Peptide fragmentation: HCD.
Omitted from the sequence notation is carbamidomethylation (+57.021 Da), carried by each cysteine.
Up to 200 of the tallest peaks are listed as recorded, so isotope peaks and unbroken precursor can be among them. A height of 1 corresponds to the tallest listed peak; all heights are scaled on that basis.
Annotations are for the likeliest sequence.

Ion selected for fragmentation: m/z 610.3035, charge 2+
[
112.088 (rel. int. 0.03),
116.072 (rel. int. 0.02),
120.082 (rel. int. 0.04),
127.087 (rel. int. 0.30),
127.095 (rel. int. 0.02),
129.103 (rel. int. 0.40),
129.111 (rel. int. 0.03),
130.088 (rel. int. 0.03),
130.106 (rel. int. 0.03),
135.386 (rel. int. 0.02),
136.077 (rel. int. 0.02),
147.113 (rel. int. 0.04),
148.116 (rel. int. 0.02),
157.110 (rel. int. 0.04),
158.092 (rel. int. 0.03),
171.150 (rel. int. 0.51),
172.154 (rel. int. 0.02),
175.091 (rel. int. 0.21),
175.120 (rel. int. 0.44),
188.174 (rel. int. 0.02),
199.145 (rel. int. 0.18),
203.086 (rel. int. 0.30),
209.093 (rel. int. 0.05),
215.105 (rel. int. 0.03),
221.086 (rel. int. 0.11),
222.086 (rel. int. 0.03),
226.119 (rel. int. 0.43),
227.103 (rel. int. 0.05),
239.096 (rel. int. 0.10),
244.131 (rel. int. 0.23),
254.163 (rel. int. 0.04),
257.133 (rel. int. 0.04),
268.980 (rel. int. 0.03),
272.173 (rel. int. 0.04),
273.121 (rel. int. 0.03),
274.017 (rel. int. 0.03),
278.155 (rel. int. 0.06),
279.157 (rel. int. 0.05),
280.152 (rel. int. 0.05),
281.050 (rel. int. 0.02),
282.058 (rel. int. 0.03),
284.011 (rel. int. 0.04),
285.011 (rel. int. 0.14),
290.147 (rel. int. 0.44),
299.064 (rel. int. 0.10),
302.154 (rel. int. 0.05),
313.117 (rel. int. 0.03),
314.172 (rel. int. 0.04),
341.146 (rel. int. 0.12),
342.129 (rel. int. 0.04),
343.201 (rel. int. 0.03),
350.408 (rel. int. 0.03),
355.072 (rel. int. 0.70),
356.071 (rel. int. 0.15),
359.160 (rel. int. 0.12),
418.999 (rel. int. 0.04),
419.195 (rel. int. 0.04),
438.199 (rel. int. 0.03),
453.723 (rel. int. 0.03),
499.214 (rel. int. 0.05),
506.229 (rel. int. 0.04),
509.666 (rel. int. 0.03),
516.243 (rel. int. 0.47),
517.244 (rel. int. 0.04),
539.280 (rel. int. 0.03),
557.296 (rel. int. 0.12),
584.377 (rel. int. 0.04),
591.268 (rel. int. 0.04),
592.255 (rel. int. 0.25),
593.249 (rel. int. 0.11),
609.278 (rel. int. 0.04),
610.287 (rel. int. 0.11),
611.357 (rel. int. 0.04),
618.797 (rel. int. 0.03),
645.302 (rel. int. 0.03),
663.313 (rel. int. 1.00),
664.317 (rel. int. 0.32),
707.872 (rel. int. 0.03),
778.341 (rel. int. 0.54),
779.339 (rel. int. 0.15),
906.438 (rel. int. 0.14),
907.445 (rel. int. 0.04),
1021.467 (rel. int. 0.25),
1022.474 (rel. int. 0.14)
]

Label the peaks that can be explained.
R-NH3 immonium	112.088
F immonium	120.082
y1-H2O	157.110
y1-NH3	158.092
a2	171.150
a2 M+1	172.154
y1	175.120
b2	199.145
PE-H2O internal	209.093
VD internal	215.105
PE internal	227.103
DK internal	244.131
y2-NH3	273.121
y2	290.147
b3	314.172
PED internal	342.129
VDK internal	343.201
DKD internal	359.160
y3	419.195
y7²⁺	453.723
y4-NH3	499.214
DKDF internal	506.229
y4	516.243
y4 M+1	517.244
b5-H2O	539.280
b5	557.296
y5-H2O	645.302
y5	663.313
y5 M+1	664.317
y6	778.341
y6 M+1	779.339
y7	906.438
y7 M+1	907.445
y8	1021.467
y8 M+1	1022.474

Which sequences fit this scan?
* VVDKDFPEDR | 99%

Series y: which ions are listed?
y1, y2, y3, y4, y5, y6, y7 and y8.

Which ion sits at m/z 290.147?
Assignment for m/z 290.147: y2, i.e. the last 2 residues (DR), charge 1+.

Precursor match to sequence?
Since the calculated m/z is 610.3013, the error works out to +3.6 ppm.